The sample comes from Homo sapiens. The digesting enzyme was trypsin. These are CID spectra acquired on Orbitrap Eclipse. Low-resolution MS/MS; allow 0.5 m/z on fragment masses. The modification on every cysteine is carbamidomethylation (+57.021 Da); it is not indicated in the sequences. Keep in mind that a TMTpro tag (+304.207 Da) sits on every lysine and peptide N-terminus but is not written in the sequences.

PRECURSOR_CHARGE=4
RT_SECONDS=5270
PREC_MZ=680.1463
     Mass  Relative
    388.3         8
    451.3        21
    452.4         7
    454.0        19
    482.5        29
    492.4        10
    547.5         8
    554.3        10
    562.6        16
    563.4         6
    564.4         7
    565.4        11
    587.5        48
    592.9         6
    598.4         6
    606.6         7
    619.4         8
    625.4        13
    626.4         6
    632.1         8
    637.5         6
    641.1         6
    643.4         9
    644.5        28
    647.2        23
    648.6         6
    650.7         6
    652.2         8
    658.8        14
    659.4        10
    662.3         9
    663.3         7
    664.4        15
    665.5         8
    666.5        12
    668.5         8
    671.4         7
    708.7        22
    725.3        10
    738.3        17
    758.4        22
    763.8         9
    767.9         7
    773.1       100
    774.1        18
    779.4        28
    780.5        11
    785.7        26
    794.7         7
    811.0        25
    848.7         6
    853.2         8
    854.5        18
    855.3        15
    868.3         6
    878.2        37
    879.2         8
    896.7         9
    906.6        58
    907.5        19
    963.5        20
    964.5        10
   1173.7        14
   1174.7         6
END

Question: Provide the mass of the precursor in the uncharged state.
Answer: With 1.00728 as the proton mass, (m/z − 1.00728) × 4 = 2716.556 Da.

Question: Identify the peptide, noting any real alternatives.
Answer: FLVDFGKEPLGPALAHELR
Est. probability: 99%

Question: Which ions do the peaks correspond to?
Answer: y4+ (554.3), y5+ (625.4), y6+ (738.3), y8++ (454.0), y9+ (963.5), y9++ (482.5), y11+ (1173.7), y11++ (587.5), y12++ (652.2), y13++ (868.3), y14++ (896.7), y15+++ (647.2), b2+ (565.4), b3+ (664.4), b4+ (779.4), b7++ (708.7), b8++ (773.1), b10++ (878.2), b17+++ (811.0), b2-H2O+ (547.5), y8+ or b11++ (906.6), y5+ isotope (626.4), b3+ isotope (665.5), b4+ isotope (780.5), y9+ isotope (964.5), y11+ isotope (1174.7)

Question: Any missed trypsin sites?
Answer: 1 found, after K7.

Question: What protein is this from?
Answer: Methanethiol oxidase (SELENBP1, Q13228), residues 442 to 460.